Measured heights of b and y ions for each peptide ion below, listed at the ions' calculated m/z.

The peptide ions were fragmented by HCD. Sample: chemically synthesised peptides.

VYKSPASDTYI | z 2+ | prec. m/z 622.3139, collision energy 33
- mass=132.102, ab=509, assignment=y1+
- mass=263.139, ab=320, assignment=b2+
- mass=295.165, ab=999, assignment=y2+
- mass=391.234, ab=140, assignment=b3+
- mass=396.213, ab=20, assignment=y3+
- mass=424.711, ab=110, assignment=b8++
- mass=475.235, ab=230, assignment=b9++
- mass=478.266, ab=430, assignment=b4+
- mass=646.356, ab=140, assignment=b6+
- mass=669.309, ab=440, assignment=y6+
- mass=733.388, ab=110, assignment=b7+
- mass=766.362, ab=210, assignment=y7+
- mass=848.415, ab=350, assignment=b8+
- mass=853.394, ab=100, assignment=y8+
- mass=949.463, ab=699, assignment=b9+
- mass=981.489, ab=340, assignment=y9+
- mass=1112.526, ab=160, assignment=b10+
- mass=1144.552, ab=130, assignment=y10+

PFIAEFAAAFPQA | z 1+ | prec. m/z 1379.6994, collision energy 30
- mass=245.128, ab=789, assignment=b2+
- mass=315.166, ab=450, assignment=y3+
- mass=358.213, ab=849, assignment=b3+
- mass=429.250, ab=599, assignment=b4+
- mass=462.235, ab=240, assignment=y4+
- mass=558.292, ab=999, assignment=b5+
- mass=705.361, ab=629, assignment=b6+
- mass=776.398, ab=709, assignment=b7+
- mass=847.435, ab=969, assignment=b8+
- mass=918.472, ab=689, assignment=b9+

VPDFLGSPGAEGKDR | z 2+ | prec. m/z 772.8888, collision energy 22
- mass=175.119, ab=180, assignment=y1+
- mass=312.155, ab=50, assignment=b3+
- mass=459.224, ab=180, assignment=b4+
- mass=475.262, ab=130, assignment=y4+
- mass=572.308, ab=420, assignment=b5+
- mass=617.315, ab=450, assignment=y12++
- mass=629.329, ab=70, assignment=b6+
- mass=674.828, ab=360, assignment=y13++
- mass=675.342, ab=80, assignment=y6+
- mass=716.361, ab=240, assignment=b7+
- mass=723.355, ab=999, assignment=y14++
- mass=829.416, ab=709, assignment=y8+
- mass=916.448, ab=220, assignment=y9+
- mass=973.470, ab=839, assignment=y10+
- mass=1070.515, ab=60, assignment=b11+
- mass=1086.554, ab=270, assignment=y11+
- mass=1348.649, ab=80, assignment=y13+
- mass=1370.659, ab=70, assignment=b14+

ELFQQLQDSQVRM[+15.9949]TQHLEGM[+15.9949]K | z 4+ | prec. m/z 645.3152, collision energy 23
- mass=147.113, ab=20, assignment=y1+
- mass=243.134, ab=130, assignment=b2+
- mass=351.170, ab=20, assignment=y3+
- mass=390.202, ab=30, assignment=b3+
- mass=454.560, ab=10, assignment=y11+++
- mass=518.261, ab=20, assignment=b4+
- mass=526.257, ab=40, assignment=y13+++
- mass=564.599, ab=70, assignment=y14+++
- mass=593.296, ab=10, assignment=y5+
- mass=607.286, ab=240, assignment=y15+++
- mass=631.803, ab=20, assignment=y10++
- mass=644.980, ab=500, assignment=y16+++
- mass=646.320, ab=999, assignment=b5+
- mass=687.667, ab=310, assignment=y17+++
- mass=730.355, ab=140, assignment=y6+
- mass=745.366, ab=10, assignment=y12++
- mass=759.404, ab=20, assignment=b6+
- mass=762.371, ab=10, assignment=b19+++
- mass=779.376, ab=230, assignment=y19+++
- mass=788.882, ab=20, assignment=y13++
- mass=846.396, ab=60, assignment=y14++
- mass=910.425, ab=50, assignment=y15++
- mass=966.967, ab=30, assignment=y16++
- mass=1030.996, ab=20, assignment=y17++

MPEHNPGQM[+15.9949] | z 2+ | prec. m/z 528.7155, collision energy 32
- mass=166.053, ab=999, assignment=y1+
- mass=294.112, ab=60, assignment=y2+
- mass=351.133, ab=40, assignment=y3+
- mass=382.163, ab=30, assignment=b7++
- mass=446.193, ab=40, assignment=b8++
- mass=448.186, ab=519, assignment=y4+
- mass=463.195, ab=180, assignment=y8++
- mass=495.202, ab=100, assignment=b4+
- mass=562.229, ab=80, assignment=y5+
- mass=609.245, ab=310, assignment=b5+
- mass=699.288, ab=40, assignment=y6+
- mass=706.298, ab=30, assignment=b6+
- mass=763.319, ab=170, assignment=b7+
- mass=828.331, ab=40, assignment=y7+
- mass=891.378, ab=190, assignment=b8+
- mass=925.383, ab=180, assignment=y8+

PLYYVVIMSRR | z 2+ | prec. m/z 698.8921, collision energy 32
- mass=175.119, ab=980, assignment=y1+
- mass=211.144, ab=999, assignment=b2+
- mass=374.207, ab=807, assignment=b3+
- mass=430.760, ab=77, assignment=y7++
- mass=537.271, ab=442, assignment=b4+
- mass=549.293, ab=173, assignment=y4+
- mass=593.824, ab=500, assignment=y9++
- mass=636.339, ab=384, assignment=b5+
- mass=650.366, ab=230, assignment=y10++
- mass=662.377, ab=269, assignment=y5+
- mass=735.408, ab=230, assignment=b6+
- mass=761.445, ab=442, assignment=y6+
- mass=860.513, ab=288, assignment=y7+
- mass=1023.577, ab=346, assignment=y8+
- mass=1186.640, ab=403, assignment=y9+
- mass=1222.665, ab=384, assignment=b10+

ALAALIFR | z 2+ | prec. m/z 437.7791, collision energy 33
- mass=175.119, ab=100, assignment=y1+
- mass=185.128, ab=330, assignment=b2+
- mass=256.166, ab=220, assignment=b3+
- mass=322.187, ab=80, assignment=y2+
- mass=327.203, ab=30, assignment=b4+
- mass=435.271, ab=180, assignment=y3+
- mass=548.355, ab=250, assignment=y4+
- mass=619.393, ab=360, assignment=y5+
- mass=690.430, ab=999, assignment=y6+
- mass=803.514, ab=20, assignment=y7+

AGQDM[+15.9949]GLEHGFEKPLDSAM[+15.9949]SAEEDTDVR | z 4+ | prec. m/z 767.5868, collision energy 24
- mass=129.066, ab=90, assignment=b2+
- mass=175.119, ab=70, assignment=y1+
- mass=257.124, ab=130, assignment=b3+
- mass=274.187, ab=370, assignment=y2+
- mass=367.669, ab=20, assignment=y6++
- mass=372.151, ab=90, assignment=b4+
- mass=389.214, ab=70, assignment=y3+
- mass=432.191, ab=50, assignment=y7++
- mass=467.709, ab=50, assignment=y8++
- mass=478.201, ab=40, assignment=b9++
- mass=490.262, ab=190, assignment=y4+
- mass=511.225, ab=90, assignment=y9++
- mass=519.187, ab=20, assignment=b5+
- mass=584.743, ab=160, assignment=y10++
- mass=605.289, ab=390, assignment=y5+
- mass=633.956, ab=120, assignment=b18+++
- mass=644.767, ab=30, assignment=b12++
- mass=682.968, ab=559, assignment=b19+++
- mass=704.984, ab=30, assignment=y19+++
- mass=708.814, ab=30, assignment=b13++
- mass=711.979, ab=240, assignment=b20+++
- mass=734.332, ab=629, assignment=y6+
- mass=735.658, ab=80, assignment=b21+++
- mass=757.341, ab=50, assignment=b14++
- mass=778.672, ab=120, assignment=b22+++
- mass=813.883, ab=30, assignment=b15++
- mass=818.335, ab=30, assignment=b8+
- mass=821.686, ab=60, assignment=b23+++
- mass=826.359, ab=30, assignment=y15++
- mass=850.387, ab=50, assignment=y23+++
- mass=860.028, ab=30, assignment=b24+++
- mass=863.374, ab=999, assignment=y7+
- mass=871.396, ab=60, assignment=b16++
- mass=890.407, ab=20, assignment=y16++
- mass=893.711, ab=60, assignment=b25+++
- mass=899.399, ab=80, assignment=y24+++
- mass=914.912, ab=70, assignment=b17++
- mass=932.053, ab=80, assignment=b26+++
- mass=934.411, ab=270, assignment=y8+
- mass=937.741, ab=260, assignment=y25+++
- mass=950.431, ab=350, assignment=b18++
- mass=980.427, ab=30, assignment=y26+++
- mass=999.434, ab=70, assignment=y27+++
- mass=1021.443, ab=519, assignment=y9+
- mass=1023.948, ab=210, assignment=b19++
- mass=1056.973, ab=20, assignment=y19++
- mass=1067.464, ab=170, assignment=b20++
- mass=1102.983, ab=150, assignment=b21++
- mass=1159.484, ab=40, assignment=b11+
- mass=1167.504, ab=90, assignment=b22++
- mass=1168.479, ab=80, assignment=y10+
- mass=1232.026, ab=20, assignment=b23++
- mass=1288.526, ab=40, assignment=b12+

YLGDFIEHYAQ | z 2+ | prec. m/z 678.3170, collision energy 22
- mass=147.076, ab=250, assignment=y1+
- mass=218.114, ab=40, assignment=y2+
- mass=277.155, ab=539, assignment=b2+
- mass=334.176, ab=60, assignment=b3+
- mass=381.177, ab=20, assignment=y3+
- mass=449.203, ab=120, assignment=b4+
- mass=488.232, ab=20, assignment=b8++
- mass=518.236, ab=50, assignment=y4+
- mass=540.243, ab=20, assignment=y9++
- mass=569.764, ab=70, assignment=b9++
- mass=596.271, ab=90, assignment=b5+
- mass=596.785, ab=40, assignment=y10++
- mass=605.282, ab=260, assignment=b10++
- mass=647.278, ab=130, assignment=y5+
- mass=709.356, ab=50, assignment=b6+
- mass=760.362, ab=100, assignment=y6+
- mass=838.398, ab=40, assignment=b7+
- mass=907.431, ab=140, assignment=y7+
- mass=975.457, ab=60, assignment=b8+
- mass=1022.458, ab=80, assignment=y8+
- mass=1079.479, ab=999, assignment=y9+
- mass=1138.520, ab=90, assignment=b9+
- mass=1192.563, ab=90, assignment=y10+
- mass=1209.557, ab=370, assignment=b10+

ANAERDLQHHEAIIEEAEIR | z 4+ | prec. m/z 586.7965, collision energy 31
- mass=175.119, ab=130, assignment=y1+
- mass=186.087, ab=20, assignment=b2+
- mass=244.645, ab=30, assignment=y4++
- mass=288.203, ab=230, assignment=y2+
- mass=417.246, ab=150, assignment=y3+
- mass=434.538, ab=30, assignment=b11+++
- mass=458.217, ab=90, assignment=b12+++
- mass=488.283, ab=340, assignment=y4+
- mass=518.252, ab=20, assignment=b9++
- mass=617.325, ab=400, assignment=y5+
- mass=651.303, ab=320, assignment=b11++
- mass=655.341, ab=10, assignment=y11++
- mass=657.295, ab=30, assignment=b6+
- mass=686.821, ab=999, assignment=b12++
- mass=720.366, ab=30, assignment=y18+++
- mass=743.363, ab=789, assignment=b13++
- mass=746.368, ab=410, assignment=y6+
- mass=770.379, ab=20, assignment=b7+
- mass=799.905, ab=170, assignment=b14++
- mass=859.452, ab=70, assignment=y7+
- mass=864.427, ab=130, assignment=b15++
- mass=898.438, ab=30, assignment=b8+
- mass=928.948, ab=50, assignment=b16++
- mass=964.466, ab=10, assignment=b17++
- mass=1035.497, ab=70, assignment=b9+